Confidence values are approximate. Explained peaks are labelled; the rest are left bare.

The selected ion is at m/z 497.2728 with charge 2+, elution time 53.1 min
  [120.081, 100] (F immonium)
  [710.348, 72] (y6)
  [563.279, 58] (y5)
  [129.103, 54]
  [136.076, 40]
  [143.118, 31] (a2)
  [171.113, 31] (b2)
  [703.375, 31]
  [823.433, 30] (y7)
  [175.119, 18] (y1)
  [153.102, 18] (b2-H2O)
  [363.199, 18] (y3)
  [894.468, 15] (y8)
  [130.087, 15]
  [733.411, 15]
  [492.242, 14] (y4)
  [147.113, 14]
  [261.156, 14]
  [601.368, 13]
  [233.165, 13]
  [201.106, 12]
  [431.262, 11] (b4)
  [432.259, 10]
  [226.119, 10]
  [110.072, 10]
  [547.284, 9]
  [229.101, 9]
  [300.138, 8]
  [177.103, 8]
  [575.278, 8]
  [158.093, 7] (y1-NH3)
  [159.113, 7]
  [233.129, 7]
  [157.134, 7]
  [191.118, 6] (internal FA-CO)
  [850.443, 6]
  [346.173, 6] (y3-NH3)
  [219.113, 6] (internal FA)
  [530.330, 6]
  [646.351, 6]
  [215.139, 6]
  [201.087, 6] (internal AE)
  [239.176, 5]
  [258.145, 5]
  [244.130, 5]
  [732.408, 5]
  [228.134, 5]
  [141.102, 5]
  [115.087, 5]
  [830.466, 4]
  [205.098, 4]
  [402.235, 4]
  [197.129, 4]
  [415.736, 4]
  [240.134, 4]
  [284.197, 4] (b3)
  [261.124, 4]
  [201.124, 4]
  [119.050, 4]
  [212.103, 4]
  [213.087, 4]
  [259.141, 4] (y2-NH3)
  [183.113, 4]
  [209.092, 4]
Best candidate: VAIFAESTR
P(correct): 99%
Modifications: none
Molecular formula: C44H72N12O14
Monoisotopic mass: 992.5291 Da
Mass error: +2.0 ppm
Matched intensity: 52%
Bonds covered: 7 of 8
From protein: Cytochrome P450 4B1 (Cyp4b1, Q64462)
Position in protein: 154-162
Organism: Mus musculus
Measured neutral mass: 992.531 Da
Peptide ends: one end was not made by the enzyme
Stretches of unproven order: S7-T8

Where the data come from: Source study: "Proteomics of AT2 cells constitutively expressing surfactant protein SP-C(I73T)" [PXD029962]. The sample material stems from Mus musculus. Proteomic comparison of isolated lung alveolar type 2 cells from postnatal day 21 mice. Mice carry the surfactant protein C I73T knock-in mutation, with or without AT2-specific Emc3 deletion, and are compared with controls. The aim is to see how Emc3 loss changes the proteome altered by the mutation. Recorded for this sample: strain: C57BL/6J; material: isolated lung alveolar type 2 cells; genotype: Sftpc I73T knock-in with Emc3 deletion in AT2 cells (I73T/CreERT;Emc3 flox/flox). Protease used: trypsin. Fragmentation was carried out by HCD, with Q Exactive HF as the instrument.